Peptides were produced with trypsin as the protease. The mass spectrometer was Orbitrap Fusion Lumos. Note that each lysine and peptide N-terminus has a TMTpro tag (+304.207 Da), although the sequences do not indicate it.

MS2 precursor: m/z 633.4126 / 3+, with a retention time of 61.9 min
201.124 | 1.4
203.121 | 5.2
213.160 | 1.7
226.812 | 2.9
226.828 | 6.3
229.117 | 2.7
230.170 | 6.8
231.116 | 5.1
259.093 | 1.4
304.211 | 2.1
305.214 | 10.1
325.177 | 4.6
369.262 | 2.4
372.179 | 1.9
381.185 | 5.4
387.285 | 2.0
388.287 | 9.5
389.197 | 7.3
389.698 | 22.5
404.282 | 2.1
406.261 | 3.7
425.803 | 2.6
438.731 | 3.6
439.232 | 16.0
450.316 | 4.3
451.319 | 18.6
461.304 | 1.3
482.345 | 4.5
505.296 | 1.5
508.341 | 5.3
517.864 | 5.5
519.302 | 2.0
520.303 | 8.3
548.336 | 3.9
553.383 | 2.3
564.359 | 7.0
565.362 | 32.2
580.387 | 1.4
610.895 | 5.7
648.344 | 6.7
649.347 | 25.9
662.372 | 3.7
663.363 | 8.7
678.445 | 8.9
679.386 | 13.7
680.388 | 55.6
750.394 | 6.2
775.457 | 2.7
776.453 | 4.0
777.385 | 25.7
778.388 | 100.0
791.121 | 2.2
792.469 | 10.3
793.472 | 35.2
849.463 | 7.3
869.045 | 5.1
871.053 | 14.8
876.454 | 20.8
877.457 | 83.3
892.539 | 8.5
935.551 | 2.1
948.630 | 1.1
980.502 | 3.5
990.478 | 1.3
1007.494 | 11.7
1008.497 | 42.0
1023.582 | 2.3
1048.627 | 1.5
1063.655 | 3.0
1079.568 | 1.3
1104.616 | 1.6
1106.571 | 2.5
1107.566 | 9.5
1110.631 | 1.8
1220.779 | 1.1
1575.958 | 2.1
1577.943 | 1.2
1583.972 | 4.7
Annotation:
451.319 → y1
508.341 → y2
678.445 → y4
793.472 → y5
935.551 → y7
1048.627 → y8
369.262 → b1^2+
425.803 → b2^2+
482.345 → b3^2+
517.864 → b4^2+
553.383 → b5^2+
1220.779 → b6
610.895 → b6^2+
776.453 → y5-NH3
305.214 → tag ion
Leading candidate: KILAAN[Deamidated]GIGK, 0.75 or KILAAN[Deamidated]IGGK, 0.10
The order of two neighbouring residues is in doubt.